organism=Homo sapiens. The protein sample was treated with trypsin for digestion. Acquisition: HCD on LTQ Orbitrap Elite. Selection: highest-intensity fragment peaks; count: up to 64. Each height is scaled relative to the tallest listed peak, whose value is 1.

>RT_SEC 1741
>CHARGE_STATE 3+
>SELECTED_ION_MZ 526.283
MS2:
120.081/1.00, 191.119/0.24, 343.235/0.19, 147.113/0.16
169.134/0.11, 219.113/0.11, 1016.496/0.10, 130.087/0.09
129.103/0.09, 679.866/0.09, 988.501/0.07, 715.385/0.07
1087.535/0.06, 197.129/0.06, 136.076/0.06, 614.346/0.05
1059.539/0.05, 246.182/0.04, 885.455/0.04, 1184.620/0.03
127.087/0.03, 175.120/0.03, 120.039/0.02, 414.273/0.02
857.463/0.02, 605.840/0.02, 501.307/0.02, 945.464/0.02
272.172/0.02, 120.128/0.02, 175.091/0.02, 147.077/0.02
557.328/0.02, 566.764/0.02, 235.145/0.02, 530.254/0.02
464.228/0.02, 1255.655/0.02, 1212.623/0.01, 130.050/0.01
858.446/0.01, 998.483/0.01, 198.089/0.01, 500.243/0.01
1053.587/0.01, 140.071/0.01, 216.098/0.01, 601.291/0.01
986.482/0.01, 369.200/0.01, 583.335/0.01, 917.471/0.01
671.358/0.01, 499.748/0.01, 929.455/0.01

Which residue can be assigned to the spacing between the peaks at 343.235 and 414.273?
Gap of 71.038 observed, consistent with residue mass 71.037 for alanine (A).

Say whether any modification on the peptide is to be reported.
No.

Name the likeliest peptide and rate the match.
FAMNQRISQSAPVK
Estimated probability: 0.99

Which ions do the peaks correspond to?
147.113 [y1], 246.182 [y2], 343.235 [y3], 414.273 [y4], 501.307 [y5], 557.328 [y10^2], 614.346 [y11^2], 679.866 [y12^2], 715.385 [y13^2], 219.113 [b2], 129.103 [y1-H2O], 130.087 [y1-NH3], 671.358 [y12-NH3^2], 530.254 [b9-NH3^2], 191.119 [a2], 169.134 [internal PV-CO], 197.129 [internal PV], 198.089 [internal SQ-H2O], 216.098 [internal SQ], 120.081 [imm(F)]

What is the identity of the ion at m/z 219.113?
The peak at m/z 219.113 belongs to b2, i.e. the first 2 residues (FA), charge 1+.

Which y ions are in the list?
y1, y2, y3, y4, y5, y10, y11, y12 and y13.